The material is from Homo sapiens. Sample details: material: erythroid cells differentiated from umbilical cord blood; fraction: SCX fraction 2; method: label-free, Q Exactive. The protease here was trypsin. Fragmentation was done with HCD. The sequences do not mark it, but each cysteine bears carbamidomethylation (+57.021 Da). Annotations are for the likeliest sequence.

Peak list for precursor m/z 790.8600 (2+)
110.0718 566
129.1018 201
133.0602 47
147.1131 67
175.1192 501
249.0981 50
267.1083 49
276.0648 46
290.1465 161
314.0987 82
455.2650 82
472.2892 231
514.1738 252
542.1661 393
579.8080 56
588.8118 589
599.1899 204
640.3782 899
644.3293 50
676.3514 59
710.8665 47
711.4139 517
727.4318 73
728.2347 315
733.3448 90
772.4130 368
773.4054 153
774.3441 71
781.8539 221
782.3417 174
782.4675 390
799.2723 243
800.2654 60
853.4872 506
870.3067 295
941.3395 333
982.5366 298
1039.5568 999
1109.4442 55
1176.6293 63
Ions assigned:
  110.0718 imm H
  175.1192 y(1)
  249.0981 int. EH-H2O
  267.1083 int. EH
  276.0648 b(2)
  455.2650 y(4)-NH3
  472.2892 y(4)
  514.1738 a(4)
  542.1661 b(4)
  579.8080 y(12)-H2O 2+
  588.8118 y(12) 2+
  599.1899 b(5)
  640.3782 y(6)
  644.3293 y(13)-H2O 2+
  711.4139 y(7)
  728.2347 b(6)
  733.3448 y(14) 2+
  781.8539 p-H2O 2+
  782.3417 p-NH3 2+
  782.4675 y(8)
  799.2723 b(7)
  853.4872 y(9)
  870.3067 b(8)
  941.3395 b(9)
  982.5366 y(10)
  1039.5568 y(11)
  1109.4442 b(11)
  1176.6293 y(12)
Possible identities:
1. DCEHGEAAAPAPTVR 99%
Molecular formula: C64H101N21O24S
Calculated mass: 1579.7049 Da
Intensity explained: 86%
Backbone bonds with an ion: 11 of 14
Source protein: RNA polymerase II elongation factor ELL (ELL, P55199)
Precursor neutral mass: 1579.705 Da
Residues whose order the peaks leave open: P10-A11, P12-V14